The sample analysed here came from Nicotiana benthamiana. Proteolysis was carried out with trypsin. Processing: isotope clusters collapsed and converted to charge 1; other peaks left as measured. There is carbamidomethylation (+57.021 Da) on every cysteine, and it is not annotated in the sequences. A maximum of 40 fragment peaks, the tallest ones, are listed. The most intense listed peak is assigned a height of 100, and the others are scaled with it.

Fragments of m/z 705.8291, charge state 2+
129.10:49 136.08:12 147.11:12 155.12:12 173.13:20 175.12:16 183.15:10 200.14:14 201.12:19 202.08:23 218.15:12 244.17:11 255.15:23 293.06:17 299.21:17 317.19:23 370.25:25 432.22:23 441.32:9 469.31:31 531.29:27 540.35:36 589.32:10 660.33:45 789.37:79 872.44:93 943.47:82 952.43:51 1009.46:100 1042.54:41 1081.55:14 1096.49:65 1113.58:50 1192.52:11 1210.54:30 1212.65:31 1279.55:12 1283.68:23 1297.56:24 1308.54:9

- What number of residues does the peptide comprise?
  Residue count: 13.

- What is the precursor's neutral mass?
  1409.644 Da; that is (m/z − 1.00728) times 2.

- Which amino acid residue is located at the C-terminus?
  Arginine, symbol R.

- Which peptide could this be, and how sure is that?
  LSNSGYEEVDAAR [high, 99%]

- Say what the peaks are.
  136.08 -> imm Y; 173.13 -> a2; 175.12 -> y1; 201.12 -> b2; 202.08 -> internal SN; 317.19 -> y3; 432.22 -> y4; 531.29 -> y5; 660.33 -> y6; 789.37 -> y7; 952.43 -> y8; 1009.46 -> y9; 1096.49 -> y10; 1192.52 -> y11-H2O; 1210.54 -> y11; 1279.55 -> y12-H2O; 1297.56 -> y12

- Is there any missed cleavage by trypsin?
  Zero missed sites.

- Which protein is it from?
  Nuclear pore complex protein Nup85 (NbNup75b, W6JLG9), residues 82 to 94.

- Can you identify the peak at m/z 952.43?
  The m/z 952.43 peak is y8, meaning the last 8 residues (YEEVDAAR), charge 1+.

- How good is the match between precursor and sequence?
  The calculated value is m/z 705.8284, and the resulting error is +1.0 ppm.